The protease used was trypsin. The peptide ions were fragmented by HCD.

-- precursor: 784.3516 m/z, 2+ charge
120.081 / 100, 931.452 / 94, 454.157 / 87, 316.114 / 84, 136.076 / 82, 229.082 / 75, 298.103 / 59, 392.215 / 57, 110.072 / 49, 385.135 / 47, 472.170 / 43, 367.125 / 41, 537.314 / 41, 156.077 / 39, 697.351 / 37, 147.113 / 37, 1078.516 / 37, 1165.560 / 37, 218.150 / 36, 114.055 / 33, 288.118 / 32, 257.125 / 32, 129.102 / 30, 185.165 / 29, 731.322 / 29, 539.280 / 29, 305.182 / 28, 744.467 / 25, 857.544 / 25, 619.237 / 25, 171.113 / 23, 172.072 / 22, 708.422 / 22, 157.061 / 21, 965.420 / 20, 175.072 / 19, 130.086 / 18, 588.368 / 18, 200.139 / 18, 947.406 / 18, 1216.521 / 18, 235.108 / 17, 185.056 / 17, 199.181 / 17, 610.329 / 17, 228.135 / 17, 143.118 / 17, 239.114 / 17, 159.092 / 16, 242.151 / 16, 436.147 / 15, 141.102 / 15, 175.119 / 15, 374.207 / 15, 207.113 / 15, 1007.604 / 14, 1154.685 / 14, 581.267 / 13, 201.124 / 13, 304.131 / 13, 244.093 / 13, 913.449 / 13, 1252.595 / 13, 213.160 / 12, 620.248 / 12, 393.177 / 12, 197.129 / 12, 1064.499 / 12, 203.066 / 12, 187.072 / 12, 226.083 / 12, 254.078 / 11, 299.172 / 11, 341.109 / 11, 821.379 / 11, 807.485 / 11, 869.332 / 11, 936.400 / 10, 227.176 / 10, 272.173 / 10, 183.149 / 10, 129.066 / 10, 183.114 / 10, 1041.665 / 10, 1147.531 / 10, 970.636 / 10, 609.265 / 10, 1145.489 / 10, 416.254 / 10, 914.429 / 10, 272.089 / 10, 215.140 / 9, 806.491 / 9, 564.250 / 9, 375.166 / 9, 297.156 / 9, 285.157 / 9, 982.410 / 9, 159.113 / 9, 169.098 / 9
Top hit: (ac)-ADSSSFFSSAFSSAK - 99%
Modifications: acetylation on the N-terminus; Chemical formula: C69H98N16O26; Calculated monoisotopic mass: 1566.6838 Da; Precursor error: +3.1 ppm; Backbone bonds with an ion: 12 of 14; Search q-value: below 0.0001; Neutral mass: 1566.689 Da; Order taken from the database: F7-S8, S9-A10
Annotated peaks: 120.08 Imm-F, 931.45 y(9), 316.11 b(3), 229.08 b(2), 298.10 b(3)-H2O, 392.22 y(4), 385.14 b(4)-H2O, 472.17 b(5)-H2O, 697.35 y(7), 147.11 y(1), 1078.52 y(10), 1165.56 y(11), 218.15 y(2), 114.06 b(1), 288.12 a(3), 129.10 y(1)-H2O, 539.28 y(5), 305.18 y(3), 619.24 b(6)-H2O, 157.06 internal SS-H2O, 175.07 internal SS, 130.09 y(1)-NH3, 200.14 y(2)-H2O, 235.11 internal SF, 185.06 internal DS-H2O, 374.21 y(4)-H2O, 207.11 internal SF-CO, 201.12 y(2)-NH3, 913.45 y(9)-H2O, 1252.60 y(12), 393.18 internal FSSA, 203.07 internal DS, 1147.53 y(11)-H2O, 914.43 y(9)-NH3